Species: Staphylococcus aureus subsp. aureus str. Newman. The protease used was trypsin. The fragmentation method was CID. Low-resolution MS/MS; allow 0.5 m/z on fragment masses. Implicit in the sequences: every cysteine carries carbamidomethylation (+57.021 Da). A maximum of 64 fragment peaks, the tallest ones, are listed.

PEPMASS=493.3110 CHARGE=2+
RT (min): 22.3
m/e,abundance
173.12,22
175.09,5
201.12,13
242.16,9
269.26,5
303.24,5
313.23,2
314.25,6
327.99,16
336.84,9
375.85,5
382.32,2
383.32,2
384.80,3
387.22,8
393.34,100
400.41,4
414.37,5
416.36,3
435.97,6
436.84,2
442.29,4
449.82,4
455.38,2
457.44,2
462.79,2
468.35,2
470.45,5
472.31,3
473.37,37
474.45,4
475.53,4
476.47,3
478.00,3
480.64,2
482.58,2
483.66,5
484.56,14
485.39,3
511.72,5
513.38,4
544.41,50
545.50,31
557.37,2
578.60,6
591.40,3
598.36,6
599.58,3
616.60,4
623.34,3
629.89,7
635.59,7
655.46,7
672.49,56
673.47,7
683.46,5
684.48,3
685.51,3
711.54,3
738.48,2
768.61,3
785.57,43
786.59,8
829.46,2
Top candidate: SIIQAGIKR, probability 99%
PTMs: none
Calculated mass: 984.6080 Da
Precursor mass error: -0.6 ppm
Share of listed intensity explained: 65%
Backbone bonds with an ion: 7 of 8
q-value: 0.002
Residues whose order the peaks leave open: S1-I2
Interpreted peaks:
173.12	a2
175.09	y1
201.12	b2
303.24	y2
314.25	b3
336.84	y6++
393.34	y7++
416.36	y3
442.29	b4
473.37	y4
474.45	y4 iso1
484.56	parent-H2O++
513.38	b5
544.41	y5
672.49	y6
673.47	y6 iso1
683.46	b7
785.57	y7
786.59	y7 iso1